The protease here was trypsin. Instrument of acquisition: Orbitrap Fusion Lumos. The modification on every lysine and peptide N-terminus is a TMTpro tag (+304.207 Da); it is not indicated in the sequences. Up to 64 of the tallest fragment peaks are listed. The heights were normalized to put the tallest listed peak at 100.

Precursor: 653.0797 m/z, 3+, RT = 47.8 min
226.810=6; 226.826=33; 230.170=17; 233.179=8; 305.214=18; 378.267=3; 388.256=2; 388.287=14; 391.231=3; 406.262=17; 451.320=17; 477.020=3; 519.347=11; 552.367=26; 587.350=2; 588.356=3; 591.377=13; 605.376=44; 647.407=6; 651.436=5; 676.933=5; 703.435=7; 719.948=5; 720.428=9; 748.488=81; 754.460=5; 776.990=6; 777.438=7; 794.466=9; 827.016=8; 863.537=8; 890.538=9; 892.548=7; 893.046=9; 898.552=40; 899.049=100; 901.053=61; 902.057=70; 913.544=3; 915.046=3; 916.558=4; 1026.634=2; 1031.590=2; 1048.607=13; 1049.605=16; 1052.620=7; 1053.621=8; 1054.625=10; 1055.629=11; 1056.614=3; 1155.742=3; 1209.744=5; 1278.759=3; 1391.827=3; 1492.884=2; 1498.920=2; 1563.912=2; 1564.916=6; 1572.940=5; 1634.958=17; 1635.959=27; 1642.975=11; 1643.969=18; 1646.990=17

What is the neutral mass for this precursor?
1956.217 Da, the result of (m/z minus 1.00728) times 3.

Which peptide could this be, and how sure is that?
TLSNGKPVTK, probability 99%

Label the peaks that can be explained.
305.214 is cleaved tag; 378.267 is a(1); 406.262 is b(1); 451.320 is y(1); 519.347 is b(2); 552.367 is y(2); 605.376 is b(6)^2; 647.407 is parent-NH3^3; 651.436 is y(3); 703.435 is b(8)^2; 719.948 is y(8)^2; 748.488 is y(4); 777.438 is b(5); 1209.744 is b(6)

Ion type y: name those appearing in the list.
y1, y2, y3, y4 and y8.

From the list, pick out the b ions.
b1, b2, b5, b6 and b8.

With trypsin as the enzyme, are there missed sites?
No missed sites.